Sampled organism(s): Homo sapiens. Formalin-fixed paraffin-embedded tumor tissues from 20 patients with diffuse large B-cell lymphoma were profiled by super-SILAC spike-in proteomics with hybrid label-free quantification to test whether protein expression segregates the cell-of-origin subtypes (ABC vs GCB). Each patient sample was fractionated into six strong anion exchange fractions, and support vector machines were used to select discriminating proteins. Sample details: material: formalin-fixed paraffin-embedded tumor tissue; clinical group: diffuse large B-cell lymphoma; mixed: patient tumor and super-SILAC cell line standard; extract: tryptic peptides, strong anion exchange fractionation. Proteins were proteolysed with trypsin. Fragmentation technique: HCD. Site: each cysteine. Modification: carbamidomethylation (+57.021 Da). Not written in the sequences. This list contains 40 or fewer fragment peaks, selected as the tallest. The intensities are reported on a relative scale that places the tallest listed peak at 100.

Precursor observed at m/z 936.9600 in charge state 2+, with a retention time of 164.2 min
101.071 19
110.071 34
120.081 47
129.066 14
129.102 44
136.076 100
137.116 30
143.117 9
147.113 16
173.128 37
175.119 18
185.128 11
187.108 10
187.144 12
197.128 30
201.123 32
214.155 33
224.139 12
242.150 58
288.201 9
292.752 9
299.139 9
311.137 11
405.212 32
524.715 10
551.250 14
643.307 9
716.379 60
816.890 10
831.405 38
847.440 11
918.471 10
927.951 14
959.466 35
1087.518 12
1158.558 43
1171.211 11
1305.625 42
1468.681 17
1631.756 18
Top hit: QLYYFAQQN(+0.98)SGHFLR [confident, 99%]
Molecular formula: C87H121N23O24 | Explained intensity: 67% | Taxon: Homo sapiens | Observed mass: 1871.905 Da | Residues the ladder does not order: Q1-L2, S10-F13
Fragment assignments: 101.071: a1, 110.071: immonium H, 120.081: immonium F, 136.076: immonium Y, 175.119: y1, 214.155: a2, 224.139: b2-H2O, 242.150: b2, 288.201: y2, 311.137: int YF, 405.212: b3, 551.250: b4-NH3, 716.379: y6, 831.405: y7, 927.951: precursor-H2O++, 959.466: y8, 1087.518: y9, 1158.558: y10, 1305.625: y11, 1468.681: y12, 1631.756: y13